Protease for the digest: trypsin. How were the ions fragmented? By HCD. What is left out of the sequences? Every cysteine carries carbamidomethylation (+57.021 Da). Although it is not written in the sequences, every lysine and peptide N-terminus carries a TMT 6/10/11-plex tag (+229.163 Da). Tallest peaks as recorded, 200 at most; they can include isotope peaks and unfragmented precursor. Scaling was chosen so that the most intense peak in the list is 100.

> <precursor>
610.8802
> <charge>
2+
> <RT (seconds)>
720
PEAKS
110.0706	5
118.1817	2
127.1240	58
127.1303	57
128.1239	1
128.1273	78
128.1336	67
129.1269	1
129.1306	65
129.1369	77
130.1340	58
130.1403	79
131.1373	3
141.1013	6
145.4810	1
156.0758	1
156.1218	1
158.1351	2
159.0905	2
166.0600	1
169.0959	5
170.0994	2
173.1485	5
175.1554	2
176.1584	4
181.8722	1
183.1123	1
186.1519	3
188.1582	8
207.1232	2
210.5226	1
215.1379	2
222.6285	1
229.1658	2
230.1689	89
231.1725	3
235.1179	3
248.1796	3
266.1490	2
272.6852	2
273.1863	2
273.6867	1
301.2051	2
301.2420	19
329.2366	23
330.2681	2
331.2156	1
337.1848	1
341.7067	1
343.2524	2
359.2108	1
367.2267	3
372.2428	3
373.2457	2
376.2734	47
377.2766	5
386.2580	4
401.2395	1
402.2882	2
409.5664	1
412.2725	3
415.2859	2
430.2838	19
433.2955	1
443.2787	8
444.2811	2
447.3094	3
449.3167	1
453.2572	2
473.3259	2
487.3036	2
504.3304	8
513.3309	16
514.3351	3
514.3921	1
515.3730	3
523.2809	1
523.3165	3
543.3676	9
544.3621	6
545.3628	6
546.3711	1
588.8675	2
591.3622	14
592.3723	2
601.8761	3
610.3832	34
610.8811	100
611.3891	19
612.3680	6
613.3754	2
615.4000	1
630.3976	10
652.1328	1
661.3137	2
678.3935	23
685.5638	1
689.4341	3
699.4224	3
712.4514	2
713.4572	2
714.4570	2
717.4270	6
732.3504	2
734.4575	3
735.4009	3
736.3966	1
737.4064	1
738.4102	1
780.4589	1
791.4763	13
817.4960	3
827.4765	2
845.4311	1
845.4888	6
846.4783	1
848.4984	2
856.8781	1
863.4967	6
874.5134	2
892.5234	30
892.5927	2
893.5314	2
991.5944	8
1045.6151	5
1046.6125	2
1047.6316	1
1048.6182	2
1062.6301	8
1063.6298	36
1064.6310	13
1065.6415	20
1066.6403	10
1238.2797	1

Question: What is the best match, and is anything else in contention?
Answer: VTLSSQK, 99%

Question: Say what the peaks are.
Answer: 376.27: y1+, 504.33: y2+, 591.36: y3+, 678.39: y4+, 791.48: y5+, 892.52: y6+, 329.24: b1+, 430.28: b2+, 543.37: b3+, 630.40: b4+, 717.43: b5+, 845.49: b6+, 487.30: y2-NH3+, 874.51: y6-H2O+, 412.27: b2-H2O+, 699.42: b5-H2O+, 827.48: b6-H2O+, 301.24: a1+, 402.29: a2+, 515.37: a3+, 689.43: a5+, 817.50: a6+, 601.88: p-H2O++, 610.88: p++, 215.14: internal TL, 230.17: whole tag, 127.12: reporter ion, 127.13: reporter ion, 128.12: reporter ion, 128.13: reporter ion, 128.13: reporter ion, 129.13: reporter ion, 129.13: reporter ion, 129.14: reporter ion, 130.13: reporter ion, 130.14: reporter ion, 131.14: reporter ion, 231.17: whole tag 13C, 377.28: y1+ 13C, 893.53: y6+ 13C

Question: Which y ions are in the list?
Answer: y1, y2, y3, y4, y5 and y6.